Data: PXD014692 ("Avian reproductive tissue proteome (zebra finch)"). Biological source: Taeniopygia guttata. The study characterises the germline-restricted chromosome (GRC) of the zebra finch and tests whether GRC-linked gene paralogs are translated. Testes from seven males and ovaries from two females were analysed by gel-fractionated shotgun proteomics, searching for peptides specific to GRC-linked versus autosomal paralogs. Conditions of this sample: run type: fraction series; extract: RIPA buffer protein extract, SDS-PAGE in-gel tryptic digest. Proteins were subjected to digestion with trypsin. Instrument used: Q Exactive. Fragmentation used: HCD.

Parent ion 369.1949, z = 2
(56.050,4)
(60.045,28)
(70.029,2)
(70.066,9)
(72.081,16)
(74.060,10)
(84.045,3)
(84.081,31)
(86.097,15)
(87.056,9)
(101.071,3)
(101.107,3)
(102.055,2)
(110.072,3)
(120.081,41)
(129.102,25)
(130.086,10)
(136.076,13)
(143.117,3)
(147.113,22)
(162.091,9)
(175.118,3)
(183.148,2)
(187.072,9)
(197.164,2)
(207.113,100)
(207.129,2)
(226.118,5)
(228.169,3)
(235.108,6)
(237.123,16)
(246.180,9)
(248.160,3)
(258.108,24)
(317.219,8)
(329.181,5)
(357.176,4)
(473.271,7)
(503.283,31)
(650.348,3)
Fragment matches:
147.113 y1+
246.180 y2+
317.219 y3+
503.283 y5+
650.348 y6+
235.108 b2+
129.102 y1-H2O+
130.086 y1-NH3+
228.169 y2-H2O+
60.045 a1+
207.113 a2+
187.072 int(GE)
258.108 int(GEA)
357.176 int(GEAV)
72.081 imm. V
84.045 imm. E-H2O
84.081 imm. K-NH3
101.107 imm. K
102.055 imm. E
120.081 imm. F
Possible peptides:
* SFGEAVK, 0.98
Mods: none
Calculated mass: 736.3756 Da
Mass error: -0.4 ppm
Measured neutral mass: 736.375 Da